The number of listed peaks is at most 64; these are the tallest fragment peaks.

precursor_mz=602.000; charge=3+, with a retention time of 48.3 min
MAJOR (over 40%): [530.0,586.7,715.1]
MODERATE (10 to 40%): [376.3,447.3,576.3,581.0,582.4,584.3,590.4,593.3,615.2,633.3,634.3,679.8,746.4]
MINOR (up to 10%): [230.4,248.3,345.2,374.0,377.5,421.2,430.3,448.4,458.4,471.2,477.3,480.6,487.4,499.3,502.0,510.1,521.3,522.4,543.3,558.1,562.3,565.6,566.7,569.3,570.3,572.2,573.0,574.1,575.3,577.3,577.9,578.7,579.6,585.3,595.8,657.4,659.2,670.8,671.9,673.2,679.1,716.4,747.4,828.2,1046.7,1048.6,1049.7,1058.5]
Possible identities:
* [TMT6plex]-DPSQSTNVLGEAK[TMT6plex] (99%)
Modifications: a TMT 6/10/11-plex tag on the N-terminus and a TMT 6/10/11-plex tag on K13 | Elemental formula: C71[13C]8H132N18[15N]2O27 | Monoisotopic mass: 1802.9780 Da | Matched intensity: 54% | Bond coverage: 7 of 12 | Source protein: Immunoglobulin G-binding protein A (spa, P38507) | Cleavage: one end was not made by the enzyme
Fragment annotation:
345.2,b1
376.3,y1
377.5,y1+i
447.3,y2
448.4,y2+i
530.0,b8^2
576.3,y3
586.7,b9^2
615.2,b10^2
633.3,y4
634.3,y4+i
657.4,b4
679.8,b11^2
715.1,b12^2
746.4,y5
747.4,y5+i
1058.5,b8

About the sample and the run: The sample was sourced from Homo sapiens. Sample conditions: material: cells; health: high grade serous ovarian cancer; extract: acetyl-lysine peptide enrichment (acetylome); multiplexed conditions: cell line pairs (platinum-sensitive and resistant), carboplatin 8 h, 24 h or vehicle, plus bridge channel. Proteins were cut into peptides with trypsin. Mass spectrometer Orbitrap Fusion, fragmentation CID. Fragments were measured at unit resolution, so match them within 0.5 m/z.